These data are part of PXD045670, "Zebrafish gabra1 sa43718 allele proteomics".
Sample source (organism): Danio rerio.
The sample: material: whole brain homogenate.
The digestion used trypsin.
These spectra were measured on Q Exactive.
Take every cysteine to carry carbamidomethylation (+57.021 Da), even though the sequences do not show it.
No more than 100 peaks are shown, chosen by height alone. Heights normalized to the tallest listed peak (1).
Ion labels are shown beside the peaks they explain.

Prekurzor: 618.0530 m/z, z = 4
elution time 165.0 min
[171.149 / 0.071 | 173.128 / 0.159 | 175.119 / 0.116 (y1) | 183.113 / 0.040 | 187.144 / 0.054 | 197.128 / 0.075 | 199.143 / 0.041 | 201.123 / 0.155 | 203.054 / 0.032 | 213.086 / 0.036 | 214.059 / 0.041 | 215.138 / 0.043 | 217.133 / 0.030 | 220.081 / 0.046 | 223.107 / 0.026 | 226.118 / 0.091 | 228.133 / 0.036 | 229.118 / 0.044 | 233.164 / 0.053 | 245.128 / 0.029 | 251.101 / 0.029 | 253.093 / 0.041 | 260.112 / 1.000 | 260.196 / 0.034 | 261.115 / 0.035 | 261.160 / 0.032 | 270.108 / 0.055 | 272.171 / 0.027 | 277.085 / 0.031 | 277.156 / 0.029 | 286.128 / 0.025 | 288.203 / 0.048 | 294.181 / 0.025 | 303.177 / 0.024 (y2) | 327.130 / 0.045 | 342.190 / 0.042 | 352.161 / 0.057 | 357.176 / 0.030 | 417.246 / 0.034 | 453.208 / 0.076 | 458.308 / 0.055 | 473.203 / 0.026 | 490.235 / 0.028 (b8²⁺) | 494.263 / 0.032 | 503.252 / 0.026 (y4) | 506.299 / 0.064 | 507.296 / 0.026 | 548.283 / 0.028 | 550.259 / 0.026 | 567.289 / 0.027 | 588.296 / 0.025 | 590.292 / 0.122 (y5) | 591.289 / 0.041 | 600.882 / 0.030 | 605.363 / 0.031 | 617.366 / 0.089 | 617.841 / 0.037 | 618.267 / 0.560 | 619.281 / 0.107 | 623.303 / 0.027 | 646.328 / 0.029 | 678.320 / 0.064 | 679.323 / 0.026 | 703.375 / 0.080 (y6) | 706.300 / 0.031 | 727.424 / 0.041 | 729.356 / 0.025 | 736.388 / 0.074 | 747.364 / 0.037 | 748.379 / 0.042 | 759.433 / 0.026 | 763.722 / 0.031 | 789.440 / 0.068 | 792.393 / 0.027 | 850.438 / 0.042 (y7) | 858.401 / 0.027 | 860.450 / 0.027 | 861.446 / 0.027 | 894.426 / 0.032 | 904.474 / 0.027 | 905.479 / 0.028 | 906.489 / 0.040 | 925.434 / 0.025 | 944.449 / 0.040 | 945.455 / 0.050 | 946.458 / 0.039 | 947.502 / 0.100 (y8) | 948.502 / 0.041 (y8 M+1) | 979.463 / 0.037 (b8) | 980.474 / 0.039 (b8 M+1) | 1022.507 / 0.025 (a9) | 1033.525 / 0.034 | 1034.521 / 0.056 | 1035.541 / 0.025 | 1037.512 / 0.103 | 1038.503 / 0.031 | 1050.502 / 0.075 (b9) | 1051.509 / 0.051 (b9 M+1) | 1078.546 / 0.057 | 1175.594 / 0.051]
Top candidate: APLAHYYYAPVM[Oxidation]EPFLSAEQR (90%)
Chemical formula: C115H165N27O32S | Explained intensity: 13% | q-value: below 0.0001 | Species: Danio rerio | Neutral mass: 2468.183 Da